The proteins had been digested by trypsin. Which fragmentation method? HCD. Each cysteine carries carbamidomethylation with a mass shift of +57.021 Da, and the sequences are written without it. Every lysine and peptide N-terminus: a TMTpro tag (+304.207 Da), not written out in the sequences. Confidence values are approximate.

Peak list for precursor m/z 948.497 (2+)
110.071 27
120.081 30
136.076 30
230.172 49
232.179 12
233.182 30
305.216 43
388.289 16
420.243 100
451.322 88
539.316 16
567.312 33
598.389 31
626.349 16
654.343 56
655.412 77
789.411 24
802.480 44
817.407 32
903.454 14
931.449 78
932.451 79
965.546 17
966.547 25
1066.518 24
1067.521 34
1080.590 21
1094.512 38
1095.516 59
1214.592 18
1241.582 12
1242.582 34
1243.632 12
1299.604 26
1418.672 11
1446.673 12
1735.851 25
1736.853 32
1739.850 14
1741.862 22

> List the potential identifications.
DFSYNYFGFK
Estimated confidence: 99%

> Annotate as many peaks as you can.
120.081 (imm F), 136.076 (imm Y), 305.216 (whole tag), 420.243 (b1), 451.322 (y1), 539.316 (a2), 567.312 (b2), 598.389 (y2), 626.349 (a3), 654.343 (b3), 655.412 (y3), 789.411 (a4), 802.480 (y4), 817.407 (b4), 903.454 (a5), 931.449 (b5), 932.451 (b5 isotope), 965.546 (y5), 1066.518 (a6), 1094.512 (b6), 1241.582 (b7)

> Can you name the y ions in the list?
y1, y2, y3, y4 and y5.

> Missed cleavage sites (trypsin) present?
Missed cleavages: none.

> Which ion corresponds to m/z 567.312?
m/z 567.312: b2, the first 2 residues (DF), charge 1+.

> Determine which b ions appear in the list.
b1, b2, b3, b4, b5, b6 and b7.